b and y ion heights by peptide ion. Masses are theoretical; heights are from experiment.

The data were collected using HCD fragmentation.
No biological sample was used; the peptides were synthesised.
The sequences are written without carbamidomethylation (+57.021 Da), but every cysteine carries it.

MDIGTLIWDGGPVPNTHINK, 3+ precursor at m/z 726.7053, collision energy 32
147.113 = 297 y1; 247.075 = 461 b2; 261.156 = 125 y2
360.159 = 64 b3; 374.240 = 73 y3; 412.225 = 161 y7^2
511.299 = 108 y4; 717.860 = 144 y13^2; 726.389 = 832 y6
774.402 = 79 y14^2; 823.442 = 1000 y7; 909.979 = 62 y17^2
1019.563 = 181 y9; 1076.585 = 62 y10; 1133.606 = 278 y11
1159.545 = 76 b11; 1248.633 = 193 y12; 1434.712 = 218 y13

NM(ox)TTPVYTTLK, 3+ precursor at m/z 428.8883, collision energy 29
147.113 = 287 y1; 231.650 = 50 y4^2; 260.197 = 237 y2
262.086 = 230 b2; 313.181 = 79 y5^2; 361.245 = 266 y3
363.133 = 36 b3; 462.292 = 673 y4; 561.234 = 35 b5
625.356 = 1000 y5; 660.302 = 48 b6; 724.424 = 147 y6
821.477 = 22 y7

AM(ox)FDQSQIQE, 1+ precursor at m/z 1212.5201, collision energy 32
219.080 = 1000 b2; 276.119 = 189 y2; 366.148 = 317 b3
389.203 = 86 y3; 481.175 = 521 b4; 604.294 = 20 y5
609.234 = 312 b5; 696.266 = 215 b6; 824.324 = 121 b7
937.408 = 53 b8

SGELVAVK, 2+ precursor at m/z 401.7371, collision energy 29
145.061 = 1000 b2; 147.113 = 574 y1; 208.647 = 27 y4^2
246.181 = 477 y2; 265.189 = 22 y5^2; 274.103 = 663 b3
317.218 = 866 y3; 329.710 = 6 y6^2; 358.221 = 8 y7^2
387.187 = 122 b4; 416.287 = 649 y4; 486.256 = 25 b5
529.371 = 753 y5; 557.293 = 26 b6; 656.361 = 1 b7
658.413 = 405 y6; 715.435 = 437 y7

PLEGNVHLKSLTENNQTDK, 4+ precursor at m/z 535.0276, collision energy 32
147.113 = 789 y1; 211.144 = 753 b2; 246.127 = 51 y4^2
262.140 = 383 y2; 303.148 = 25 y5^2; 340.187 = 266 b3
363.187 = 826 y3; 374.193 = 357 b7^2; 396.896 = 51 b11^3
397.208 = 58 b4; 430.579 = 109 b12^3; 473.593 = 104 b13^3
475.215 = 114 y8^2; 491.246 = 490 y4; 494.782 = 115 b9^2
509.930 = 44 y13^3; 511.251 = 279 b5; 511.607 = 108 b14^3
549.621 = 149 b15^3; 580.967 = 80 y15^3; 592.308 = 56 b16^3
594.840 = 146 b11^2; 599.974 = 119 y16^3; 605.289 = 799 y5
610.320 = 318 b6; 625.990 = 109 b17^3; 639.320 = 60 y11^2
642.989 = 180 y17^3; 645.364 = 158 b12^2; 680.683 = 139 y18^3
695.862 = 141 y12^2; 709.886 = 207 b13^2; 719.332 = 1000 y6
764.392 = 136 y13^2; 766.907 = 141 b14^2; 813.926 = 70 y14^2
823.928 = 59 b15^2; 848.374 = 480 y7; 860.462 = 180 b8
899.458 = 194 y16^2; 949.422 = 244 y8; 963.979 = 102 y17^2
1149.538 = 119 y10

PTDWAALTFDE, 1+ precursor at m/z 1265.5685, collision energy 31
148.060 = 10 y1; 199.108 = 100 b2; 263.087 = 54 y2
314.135 = 1000 b3; 410.156 = 60 y3; 500.214 = 440 b4
511.203 = 55 y4; 571.251 = 665 b5; 624.288 = 208 y5
642.288 = 917 b6; 695.325 = 13 y6; 755.372 = 285 b7
766.362 = 9 y7; 856.420 = 106 b8; 1003.488 = 19 b9
1118.515 = 24 b10

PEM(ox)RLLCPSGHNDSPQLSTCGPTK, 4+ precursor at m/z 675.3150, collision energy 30
147.113 = 118 y1; 227.103 = 116 b2; 345.213 = 43 y3
375.676 = 34 y7^2; 378.707 = 48 b6^2; 402.235 = 172 y4
458.723 = 150 b7^2; 470.220 = 38 b12^3; 508.562 = 248 b13^3
530.239 = 37 b4; 537.573 = 366 b14^3; 544.774 = 306 y10^2
562.265 = 202 y5; 569.924 = 215 b15^3; 612.610 = 201 b16^3
647.805 = 38 b11^2; 663.313 = 364 y6; 704.827 = 51 b12^2
750.345 = 1000 y7; 756.407 = 64 b6; 762.340 = 236 b13^2
771.354 = 38 y14^2; 805.856 = 794 b14^2; 863.429 = 686 y8
891.907 = 110 y17^2; 916.438 = 62 b7; 918.412 = 666 b16^2
991.488 = 155 y9; 1088.541 = 203 y10

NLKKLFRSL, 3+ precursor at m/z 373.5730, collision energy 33
132.102 = 40 y1; 219.134 = 38 y2; 228.134 = 24 b2
261.655 = 16 y4^2; 318.197 = 11 y5^2; 356.229 = 7 b3
375.235 = 164 y3; 382.245 = 97 y6^2; 446.292 = 441 y7^2
484.324 = 10 b4; 502.834 = 113 y8^2; 522.303 = 1000 y4
635.388 = 971 y5; 763.482 = 667 y6; 891.577 = 44 y7

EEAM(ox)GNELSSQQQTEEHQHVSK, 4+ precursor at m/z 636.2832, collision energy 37
147.113 = 256 y1; 234.145 = 1000 y2; 259.092 = 179 b2
330.130 = 123 b3; 333.213 = 394 y3; 432.720 = 59 y7^2
470.272 = 588 y4; 477.165 = 139 b4; 547.765 = 302 y9^2
598.331 = 227 y5; 611.794 = 113 y10^2; 648.229 = 176 b6
675.823 = 213 y11^2; 735.390 = 376 y6; 737.307 = 67 b19^3
739.853 = 166 y12^2; 777.272 = 669 b7; 783.369 = 362 y13^2
826.885 = 684 y14^2; 993.475 = 271 y8; 1094.522 = 567 y9
1222.581 = 229 y10; 1320.537 = 76 b12; 1350.640 = 80 y11

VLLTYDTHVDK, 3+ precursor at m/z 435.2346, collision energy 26
147.113 = 261 y1; 213.160 = 550 b2; 262.140 = 121 y2
326.244 = 57 b3; 361.208 = 87 y3; 439.206 = 432 y7^2
489.730 = 671 y8^2; 498.267 = 232 y4; 521.782 = 37 b9^2
546.272 = 624 y9^2; 602.814 = 168 y10^2; 714.342 = 47 y6
877.405 = 1000 y7; 978.453 = 594 y8; 1091.537 = 36 y9

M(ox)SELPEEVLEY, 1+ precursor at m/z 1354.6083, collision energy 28
235.075 = 209 b2; 311.124 = 19 y2; 364.117 = 391 b3
424.208 = 14 y3; 477.201 = 435 b4; 523.276 = 15 y4
574.254 = 43 b5; 652.319 = 41 y5; 703.297 = 92 b6
832.339 = 326 b7; 878.414 = 1000 y7; 931.408 = 756 b8
991.498 = 135 y8; 1044.492 = 316 b9; 1173.534 = 247 b10

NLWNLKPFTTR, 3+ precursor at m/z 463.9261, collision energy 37
175.119 = 89 y1; 228.134 = 72 b2; 276.167 = 33 y2
311.171 = 65 y5^2; 375.219 = 39 y6^2; 377.214 = 84 y3
414.214 = 49 b3; 431.761 = 3 y7^2; 488.782 = 40 y8^2
524.283 = 104 y4; 528.257 = 4 b4; 581.822 = 16 y9^2
621.336 = 1000 y5; 638.364 = 3 y10^2; 749.430 = 140 y6
862.515 = 88 y7; 976.557 = 52 y8

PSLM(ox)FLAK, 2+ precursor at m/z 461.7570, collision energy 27
147.113 = 272 y1; 185.092 = 273 b2; 218.150 = 222 y2
298.176 = 55 b3; 331.234 = 61 y3; 369.715 = 6 y6^2
413.231 = 16 y7^2; 445.212 = 111 b4; 478.302 = 124 y4
592.280 = 173 b5; 625.338 = 164 y5; 705.364 = 113 b6
738.422 = 387 y6; 776.401 = 94 b7; 825.454 = 1000 y7